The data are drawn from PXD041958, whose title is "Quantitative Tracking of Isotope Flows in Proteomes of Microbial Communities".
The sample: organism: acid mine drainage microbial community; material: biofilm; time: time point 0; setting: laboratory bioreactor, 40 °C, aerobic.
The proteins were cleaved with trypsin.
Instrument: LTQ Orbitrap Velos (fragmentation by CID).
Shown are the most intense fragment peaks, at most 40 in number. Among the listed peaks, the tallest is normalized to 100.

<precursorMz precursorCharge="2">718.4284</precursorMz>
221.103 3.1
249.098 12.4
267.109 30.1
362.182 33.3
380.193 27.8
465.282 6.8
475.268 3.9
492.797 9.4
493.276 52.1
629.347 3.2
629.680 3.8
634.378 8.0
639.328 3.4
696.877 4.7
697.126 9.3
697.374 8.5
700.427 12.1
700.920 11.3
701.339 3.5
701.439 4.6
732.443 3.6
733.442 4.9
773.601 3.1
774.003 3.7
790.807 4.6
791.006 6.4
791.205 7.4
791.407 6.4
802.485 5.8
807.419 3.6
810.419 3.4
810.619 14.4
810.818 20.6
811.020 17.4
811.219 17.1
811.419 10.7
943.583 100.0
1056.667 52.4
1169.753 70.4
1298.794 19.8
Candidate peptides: {"HEILPLVTVSSIK": "99%"}
Modifications: none; Elemental formula: C66H114N16O19; Calculated monoisotopic mass: 1434.8446 Da; Error: -1.6 ppm; Bonds covered: 6 of 12; Observed mass: 1434.842 Da; Order taken from the database: P5-L6, T8-K13
Marked peaks: y6 634.378 | y7 733.442 | y9 943.583 | y10 1056.667 | y11 1169.753 | y12 1298.794 | b2 267.109 | b3 380.193 | b4 493.276 | b7 802.485 | b2-H2O 249.098 | b3-H2O 362.182 | b4-H2O 475.268 | b9-H2O++ 492.797 | a4 465.282